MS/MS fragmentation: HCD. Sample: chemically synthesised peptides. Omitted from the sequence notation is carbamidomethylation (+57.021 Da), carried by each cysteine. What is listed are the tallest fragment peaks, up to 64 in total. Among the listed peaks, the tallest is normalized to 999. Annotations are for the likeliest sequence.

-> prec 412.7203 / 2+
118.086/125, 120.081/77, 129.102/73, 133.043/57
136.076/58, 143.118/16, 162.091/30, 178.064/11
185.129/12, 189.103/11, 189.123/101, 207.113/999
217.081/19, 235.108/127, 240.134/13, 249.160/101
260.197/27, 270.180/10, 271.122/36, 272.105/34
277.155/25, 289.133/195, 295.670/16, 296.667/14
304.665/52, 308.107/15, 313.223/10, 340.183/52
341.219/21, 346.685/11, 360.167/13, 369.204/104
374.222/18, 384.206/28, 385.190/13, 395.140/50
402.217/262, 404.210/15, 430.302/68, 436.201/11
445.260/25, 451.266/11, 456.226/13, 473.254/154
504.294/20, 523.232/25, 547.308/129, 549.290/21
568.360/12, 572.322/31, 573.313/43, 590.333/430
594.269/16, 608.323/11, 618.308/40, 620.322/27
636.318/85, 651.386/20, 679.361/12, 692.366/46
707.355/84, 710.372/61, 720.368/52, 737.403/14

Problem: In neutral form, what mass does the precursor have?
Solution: 823.426 Da, obtained as 2 × (m/z − 1.00728).

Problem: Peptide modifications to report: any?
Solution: Modifications to report: none.

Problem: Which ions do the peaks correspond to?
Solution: y1 (118.086) | immonium F (120.081) | immonium C(cam) (133.043) | int IA (185.129) | y2 (189.123) | a2 (207.113) | b2 (235.108) | int CK (289.133) | y5++ (295.670) | int FC (308.107) | int KIA (313.223) | y6++ (369.204) | b3 (395.140) | int CKI (402.217) | p-NH3++ (404.210) | y4 (430.302) | int FCK (436.201) | int CKIA (473.254) | b4 (523.232) | y5 (590.333) | a5 (608.323) | b5-H2O (618.308) | b5 (636.318) | a6 (679.361) | b6 (707.355) | y6-NH3 (720.368) | y6 (737.403)

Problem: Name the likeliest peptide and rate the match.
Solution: SFCKIAV
Estimated probability: 99%

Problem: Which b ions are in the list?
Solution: b2, b3, b4, b5 and b6.